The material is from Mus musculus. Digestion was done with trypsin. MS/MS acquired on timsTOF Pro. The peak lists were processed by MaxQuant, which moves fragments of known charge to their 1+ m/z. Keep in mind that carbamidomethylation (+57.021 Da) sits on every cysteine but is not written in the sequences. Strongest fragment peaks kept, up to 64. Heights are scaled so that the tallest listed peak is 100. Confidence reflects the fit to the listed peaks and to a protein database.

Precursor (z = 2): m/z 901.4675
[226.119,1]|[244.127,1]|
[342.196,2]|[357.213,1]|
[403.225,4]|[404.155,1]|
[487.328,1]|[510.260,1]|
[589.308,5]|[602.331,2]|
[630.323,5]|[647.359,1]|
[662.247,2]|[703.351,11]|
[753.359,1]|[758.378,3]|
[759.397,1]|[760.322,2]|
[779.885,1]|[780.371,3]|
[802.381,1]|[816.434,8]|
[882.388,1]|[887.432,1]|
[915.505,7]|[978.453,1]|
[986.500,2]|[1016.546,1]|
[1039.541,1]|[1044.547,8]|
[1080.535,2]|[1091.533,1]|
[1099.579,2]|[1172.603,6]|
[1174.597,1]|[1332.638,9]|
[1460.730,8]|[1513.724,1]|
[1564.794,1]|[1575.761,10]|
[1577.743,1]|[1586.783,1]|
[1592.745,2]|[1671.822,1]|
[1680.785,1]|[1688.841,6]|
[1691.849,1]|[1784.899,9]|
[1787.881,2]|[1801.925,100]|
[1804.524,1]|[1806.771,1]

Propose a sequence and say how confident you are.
{"ILDKCQEVINWLDR": "99%"}

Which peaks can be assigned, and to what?
y3 = 403.225, y4 = 589.308, y5 = 703.351, y6 = 816.434, y7 = 915.505, y8 = 1044.547, y9 = 1172.603, y10 = 1332.638, y11 = 1460.730, y12 = 1575.761, y13 = 1688.841, b3 = 342.196, b5 = 630.323, b6 = 758.378, b7 = 887.432, b8 = 986.500, b9 = 1099.579, y13-NH3 = 1671.822, a5 = 602.331, prec = 1801.925, internal LDK = 357.213